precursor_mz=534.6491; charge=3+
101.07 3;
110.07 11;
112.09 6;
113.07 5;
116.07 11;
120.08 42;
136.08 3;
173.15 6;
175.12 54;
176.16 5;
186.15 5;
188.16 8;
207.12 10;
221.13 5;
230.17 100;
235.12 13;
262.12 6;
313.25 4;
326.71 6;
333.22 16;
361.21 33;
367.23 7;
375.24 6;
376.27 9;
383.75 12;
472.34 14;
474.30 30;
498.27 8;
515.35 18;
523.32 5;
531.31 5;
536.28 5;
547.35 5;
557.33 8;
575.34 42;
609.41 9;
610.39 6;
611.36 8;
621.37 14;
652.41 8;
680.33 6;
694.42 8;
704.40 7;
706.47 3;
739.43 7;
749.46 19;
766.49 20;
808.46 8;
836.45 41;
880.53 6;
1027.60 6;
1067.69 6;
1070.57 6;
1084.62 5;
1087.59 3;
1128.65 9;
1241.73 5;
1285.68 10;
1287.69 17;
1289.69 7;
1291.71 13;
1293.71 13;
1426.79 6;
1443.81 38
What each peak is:
175.12 y1
766.49 y4
383.75 y4++
880.53 y5
1027.60 y6
1128.65 y7
1241.73 y8
621.37 y8++
361.21 b1
474.30 b2
575.34 b3
836.45 b5
1070.57 b7
515.35 y2-NH3
652.41 y3-NH3
326.71 y3-NH3++
749.46 y4-NH3
375.24 y4-NH3++
557.33 b3-H2O
704.40 b4-H2O
333.22 a1
547.35 a3
808.46 a5
207.12 int(PH-CO)
235.12 int(PH)
262.12 int(FN)
110.07 imm H
112.09 imm R-NH3
120.08 imm F
230.17 cleaved tag
First choice: [TMT6plex]-MLTFNPHK[TMT6plex]R
Est. probability: 99%
Chemical formula: C67[13C]8H122N18[15N]2O16S
Error: -1.4 ppm
Bond coverage: 7 of 8
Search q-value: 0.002

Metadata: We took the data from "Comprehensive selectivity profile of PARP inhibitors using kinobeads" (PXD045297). Origin (species): Homo sapiens. Lysate mix (HEK293, K-562, placenta, HepG2) incubated with kinobeads and inhibitor dose series (30 uM start, 5-fold dilution); TMT labelled, no offline fractionation, Orbitrap LC-MS/MS. Sample conditions: material: lysate mix of HEK293, K-562, HepG2 cells and placenta; method: kinobeads pull-down, TMT labelled. Enzyme used for proteolysis: trypsin.